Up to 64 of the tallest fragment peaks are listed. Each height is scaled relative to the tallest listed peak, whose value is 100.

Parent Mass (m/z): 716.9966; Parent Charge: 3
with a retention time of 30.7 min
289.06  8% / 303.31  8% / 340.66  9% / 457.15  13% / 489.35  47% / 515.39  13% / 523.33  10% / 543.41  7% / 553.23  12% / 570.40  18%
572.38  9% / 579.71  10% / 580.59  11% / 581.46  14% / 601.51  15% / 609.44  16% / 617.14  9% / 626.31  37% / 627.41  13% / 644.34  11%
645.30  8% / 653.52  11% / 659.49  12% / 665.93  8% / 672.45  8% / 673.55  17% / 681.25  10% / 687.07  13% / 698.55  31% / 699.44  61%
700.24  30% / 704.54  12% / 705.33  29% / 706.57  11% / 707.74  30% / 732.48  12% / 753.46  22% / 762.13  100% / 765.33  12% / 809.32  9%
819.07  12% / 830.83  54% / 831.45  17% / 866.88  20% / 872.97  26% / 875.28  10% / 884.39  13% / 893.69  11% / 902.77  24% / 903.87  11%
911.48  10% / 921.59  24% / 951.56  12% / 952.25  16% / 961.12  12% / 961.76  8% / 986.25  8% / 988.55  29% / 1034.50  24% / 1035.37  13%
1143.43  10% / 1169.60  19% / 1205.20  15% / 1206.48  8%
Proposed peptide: NNVANIN[Deamidated]C[Carbamidomethyl]SPSGTC[Carbamidomethyl]GITVNR
Match confidence: long shot, 30%
Next best: NNVAN[Deamidated]INC[Carbamidomethyl]SPSGTC[Carbamidomethyl]GITVNR - long shot, 20%; N[Deamidated]NVANINC[Carbamidomethyl]SPSGTC[Carbamidomethyl]GITVNR - long shot, 20%; NN[Deamidated]VANINC[Carbamidomethyl]SPSGTC[Carbamidomethyl]GITVNR - long shot, 10%; something unlisted - long shot, 20%
Too few site-determining ions to place the modification firmly.
Fragment matches under the best match:
289.06  8% y(2) / 303.31  8% n/a / 340.66  9% n/a / 457.15  13% n/a / 489.35  47% y(4) / 515.39  13% n/a / 523.33  10% n/a / 543.41  7% b(10)²⁺ / 553.23  12% n/a / 570.40  18% n/a
572.38  9% n/a / 579.71  10% n/a / 580.59  11% n/a / 581.46  14% y(11)²⁺ / 601.51  15% n/a / 609.44  16% b(6)-NH3 / 617.14  9% n/a / 626.31  37% b(6) / 627.41  13% b(6)+i / 644.34  11% n/a
645.30  8% n/a / 653.52  11% n/a / 659.49  12% y(6) / 665.93  8% b(13)²⁺ / 672.45  8% n/a / 673.55  17% n/a / 681.25  10% n/a / 687.07  13% n/a / 698.55  31% n/a / 699.44  61% n/a
700.24  30% n/a / 704.54  12% n/a / 705.33  29% n/a / 706.57  11% n/a / 707.74  30% n/a / 732.48  12% n/a / 753.46  22% n/a / 762.13  100% y(14)²⁺ / 765.33  12% n/a / 809.32  9% n/a
819.07  12% y(15)²⁺ / 830.83  54% b(16)²⁺ / 831.45  17% n/a / 866.88  20% n/a / 872.97  26% n/a / 875.28  10% n/a / 884.39  13% b(8)-NH3 / 893.69  11% n/a / 902.77  24% n/a / 903.87  11% n/a
911.48  10% y(17)²⁺ / 921.59  24% n/a / 951.56  12% n/a / 952.25  16% n/a / 961.12  12% y(18)²⁺ / 961.76  8% n/a / 986.25  8% n/a / 988.55  29% b(9) / 1034.50  24% n/a / 1035.37  13% n/a
1143.43  10% n/a / 1169.60  19% n/a / 1205.20  15% n/a / 1206.48  8% n/a

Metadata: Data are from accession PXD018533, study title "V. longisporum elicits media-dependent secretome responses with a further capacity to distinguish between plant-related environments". Sample: Verticillium longisporum. The sample: strain: Vl43; material: culture supernatant (exoproteome); medium: simulated xylem medium; time: 4 days in test medium after 4 days pre-culture. The digestion used trypsin. Fragmentation by CID; spectra measured on LTQ Orbitrap Velos. Low-resolution MS/MS; allow 0.5 m/z on fragment masses.